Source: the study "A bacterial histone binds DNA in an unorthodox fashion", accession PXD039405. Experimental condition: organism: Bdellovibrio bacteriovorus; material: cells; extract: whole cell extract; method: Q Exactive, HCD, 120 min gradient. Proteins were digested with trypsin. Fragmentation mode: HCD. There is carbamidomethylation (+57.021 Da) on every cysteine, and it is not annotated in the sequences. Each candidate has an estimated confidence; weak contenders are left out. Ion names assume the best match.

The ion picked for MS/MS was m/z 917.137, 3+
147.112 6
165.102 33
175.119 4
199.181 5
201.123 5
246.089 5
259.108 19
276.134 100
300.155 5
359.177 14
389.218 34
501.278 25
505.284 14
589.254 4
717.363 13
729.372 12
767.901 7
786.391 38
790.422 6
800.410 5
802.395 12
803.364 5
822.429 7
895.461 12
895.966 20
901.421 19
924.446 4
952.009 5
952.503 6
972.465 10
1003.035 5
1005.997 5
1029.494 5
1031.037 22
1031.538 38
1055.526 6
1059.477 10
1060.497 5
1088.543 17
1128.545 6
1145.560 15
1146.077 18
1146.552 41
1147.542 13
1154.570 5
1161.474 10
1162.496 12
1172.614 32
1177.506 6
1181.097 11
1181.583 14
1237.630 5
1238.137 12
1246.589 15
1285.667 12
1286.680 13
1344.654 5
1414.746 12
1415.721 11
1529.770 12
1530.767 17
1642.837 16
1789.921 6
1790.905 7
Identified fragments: 147.112 y1 +K, 505.284 y4 +MQV, 717.363 y6 +PD, 359.177 y6++, 1172.614 y10, 1414.746 y12 +EI, 1529.770 y13 +D, 1642.837 y14 +L, 1789.921 y15 +F, 895.461 y15++, 952.009 y16++ +L, 1031.037 y18++ +GT, 1088.543 y19++ +N[Deamidated], 1145.560 y20++ +N, 1181.097 y21++ +A, 1237.630 y22++ +L, 276.134 b2 +FQ, 389.218 b3 +L, 259.108 b2-NH3, 300.155 int(EIG), 895.966 y15++ iso1, 952.503 y16++ iso1, 1031.538 y18++ iso1, 1238.137 y22++ iso1, 1530.767 y13 iso1
Best hit: FQLANN[Deamidated]GTLFLDEIGELRPDMQVK, probability 85% or something unlisted, probability 15%
Formula: C122H193N31O39S | Theoretical neutral mass: 2748.3793 Da | Explained intensity: 52% | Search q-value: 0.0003 | Protein match: Two-component system response regulator (B9G79_11315, A0A1Z3N9F3) | Measured neutral mass: 2748.389 Da | Residues whose order the peaks leave open: F1-Q2, G7-T8, E13-I14, G15-R18, P19-D20, M21-V23